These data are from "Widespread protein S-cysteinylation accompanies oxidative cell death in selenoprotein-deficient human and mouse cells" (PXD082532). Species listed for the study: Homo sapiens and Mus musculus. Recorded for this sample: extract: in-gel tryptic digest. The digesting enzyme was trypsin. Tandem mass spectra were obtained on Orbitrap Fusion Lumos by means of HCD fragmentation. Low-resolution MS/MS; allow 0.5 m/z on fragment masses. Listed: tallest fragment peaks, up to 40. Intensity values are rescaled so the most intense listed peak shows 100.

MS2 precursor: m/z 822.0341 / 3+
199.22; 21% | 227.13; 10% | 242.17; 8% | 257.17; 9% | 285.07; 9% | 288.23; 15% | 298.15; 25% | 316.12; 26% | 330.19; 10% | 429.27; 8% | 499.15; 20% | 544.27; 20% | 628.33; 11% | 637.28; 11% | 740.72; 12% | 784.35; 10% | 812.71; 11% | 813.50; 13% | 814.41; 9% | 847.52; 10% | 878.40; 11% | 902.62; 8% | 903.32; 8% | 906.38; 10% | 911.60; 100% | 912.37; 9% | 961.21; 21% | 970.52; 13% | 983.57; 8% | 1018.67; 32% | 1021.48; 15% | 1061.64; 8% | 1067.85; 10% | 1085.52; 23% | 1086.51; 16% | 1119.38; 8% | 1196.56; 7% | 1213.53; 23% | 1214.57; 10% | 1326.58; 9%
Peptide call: C[Nethylmaleimide]TVDVPEDLREAC[Nethylmaleimide]ANENAHK, fairly high
Mods: N-ethylmaleimide on C1 and N-ethylmaleimide on C13 | Precursor mass error: +0.4 ppm | Matched intensity: 32% | Backbone bonds with an ion: 4 of 19 | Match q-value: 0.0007 | Neutral mass: 2463.080 Da | Order not shown by the fragments: C1-T2, P6-K20
Annotated peaks:
199.22; 21% <?> | 227.13; 10% <?> | 242.17; 8% <?> | 257.17; 9% <?> | 285.07; 9% <?> | 288.23; 15% <?> | 298.15; 25% <?> | 316.12; 26% <?> | 330.19; 10% <b2+> | 429.27; 8% <b3+> | 499.15; 20% <?> | 544.27; 20% <b4+> | 628.33; 11% <?> | 637.28; 11% <?> | 740.72; 12% <?> | 784.35; 10% <?> | 812.71; 11% <?> | 813.50; 13% <?> | 814.41; 9% <?> | 847.52; 10% <?> | 878.40; 11% <?> | 902.62; 8% <y15-H2O++> | 903.32; 8% <?> | 906.38; 10% <?> | 911.60; 100% <y15++> | 912.37; 9% <?> | 961.21; 21% <y16++> | 970.52; 13% <?> | 983.57; 8% <?> | 1018.67; 32% <y17++> | 1021.48; 15% <?> | 1061.64; 8% <?> | 1067.85; 10% <?> | 1085.52; 23% <?> | 1086.51; 16% <?> | 1119.38; 8% <?> | 1196.56; 7% <?> | 1213.53; 23% <?> | 1214.57; 10% <?> | 1326.58; 9% <?>